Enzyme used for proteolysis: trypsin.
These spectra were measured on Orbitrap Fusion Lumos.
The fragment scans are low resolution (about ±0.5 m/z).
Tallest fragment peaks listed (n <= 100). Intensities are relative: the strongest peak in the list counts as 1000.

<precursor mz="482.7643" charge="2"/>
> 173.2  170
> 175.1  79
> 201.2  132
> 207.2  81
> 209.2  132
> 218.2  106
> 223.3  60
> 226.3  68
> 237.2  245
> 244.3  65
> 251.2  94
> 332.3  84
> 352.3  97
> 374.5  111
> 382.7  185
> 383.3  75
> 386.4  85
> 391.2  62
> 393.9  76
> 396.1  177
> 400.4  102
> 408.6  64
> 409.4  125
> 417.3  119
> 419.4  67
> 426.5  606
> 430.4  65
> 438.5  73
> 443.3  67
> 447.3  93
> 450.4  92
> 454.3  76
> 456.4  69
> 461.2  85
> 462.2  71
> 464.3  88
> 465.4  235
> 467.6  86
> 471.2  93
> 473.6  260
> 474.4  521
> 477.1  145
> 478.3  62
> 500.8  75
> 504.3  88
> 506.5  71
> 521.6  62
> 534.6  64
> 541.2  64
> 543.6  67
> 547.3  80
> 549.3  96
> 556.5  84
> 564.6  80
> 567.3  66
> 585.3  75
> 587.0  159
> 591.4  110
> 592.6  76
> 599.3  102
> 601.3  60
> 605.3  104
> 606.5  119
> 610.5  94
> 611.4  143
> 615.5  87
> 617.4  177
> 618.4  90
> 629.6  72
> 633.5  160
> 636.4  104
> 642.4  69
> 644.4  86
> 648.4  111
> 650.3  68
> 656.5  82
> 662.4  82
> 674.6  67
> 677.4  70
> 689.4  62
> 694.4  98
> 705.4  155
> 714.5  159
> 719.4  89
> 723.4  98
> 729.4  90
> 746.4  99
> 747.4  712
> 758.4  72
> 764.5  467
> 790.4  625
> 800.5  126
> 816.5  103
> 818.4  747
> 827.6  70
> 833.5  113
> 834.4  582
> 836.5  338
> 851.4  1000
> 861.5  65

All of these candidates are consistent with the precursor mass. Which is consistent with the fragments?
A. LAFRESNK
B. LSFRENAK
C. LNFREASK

B fits best.

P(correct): 0.99
Annotated peaks: 218.2 (y2), 332.3 (y3), 461.2 (y4), 617.4 (y5), 764.5 (y6), 851.4 (y7), 426.5 (y7++), 201.2 (b2), 504.3 (b4), 633.5 (b5), 747.4 (b6), 818.4 (b7), 443.3 (y4-H2O), 746.4 (y6-H2O), 833.5 (y7-H2O), 834.4 (y7-NH3), 729.4 (b6-H2O), 800.5 (b7-H2O), 173.2 (a2), 618.4 (y5 isotope)